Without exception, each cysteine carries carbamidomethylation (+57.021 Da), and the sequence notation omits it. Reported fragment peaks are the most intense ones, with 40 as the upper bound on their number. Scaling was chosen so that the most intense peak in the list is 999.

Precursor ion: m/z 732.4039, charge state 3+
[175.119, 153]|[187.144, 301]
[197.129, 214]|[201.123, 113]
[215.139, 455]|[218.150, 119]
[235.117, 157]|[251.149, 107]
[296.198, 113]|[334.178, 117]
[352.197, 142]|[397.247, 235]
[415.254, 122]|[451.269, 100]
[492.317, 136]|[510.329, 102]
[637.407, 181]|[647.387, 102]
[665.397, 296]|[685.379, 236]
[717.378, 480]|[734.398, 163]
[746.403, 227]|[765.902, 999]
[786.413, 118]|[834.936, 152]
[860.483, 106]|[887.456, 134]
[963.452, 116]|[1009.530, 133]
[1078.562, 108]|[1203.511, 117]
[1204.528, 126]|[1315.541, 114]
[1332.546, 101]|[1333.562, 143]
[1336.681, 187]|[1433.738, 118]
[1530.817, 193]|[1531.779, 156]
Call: LTVTLHPPPTETTLRPM[Oxidation]FK (strong, 90%)
Modifications: oxidation on M17
Theoretical neutral mass: 2194.1820 Da
Precursor error: +3.6 ppm
Share of listed intensity explained: 66%
Backbone bonds with an ion: 5 of 18
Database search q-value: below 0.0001
Species: Mus musculus
Precursor neutral mass: 2194.190 Da
Order taken from the database: L1-T2, V3-T4, L5-H6, P9-K19
Explained peaks: {"y11": 1336.681, "y12": 1433.738, "y12²⁺": 717.378, "y13": 1530.817, "y13²⁺": 765.902, "b2": 215.139, "b4": 415.254, "b6": 665.397, "y12-CH4SO²⁺": 685.379, "b2-H2O": 197.129, "b3-H2O": 296.198, "b4-H2O": 397.247, "b5-H2O": 510.329, "b6-H2O": 647.387, "a2": 187.144, "a6": 637.407, "int. TV": 201.123, "int. HP": 235.117, "int. LH": 251.149, "int. TLH": 352.197, "int. VTLH": 451.269}

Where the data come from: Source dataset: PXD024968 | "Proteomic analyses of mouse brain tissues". The sample is from Mus musculus. Enzymatic digestion was performed using trypsin. Fragmentation by HCD; spectra measured on Q Exactive HF.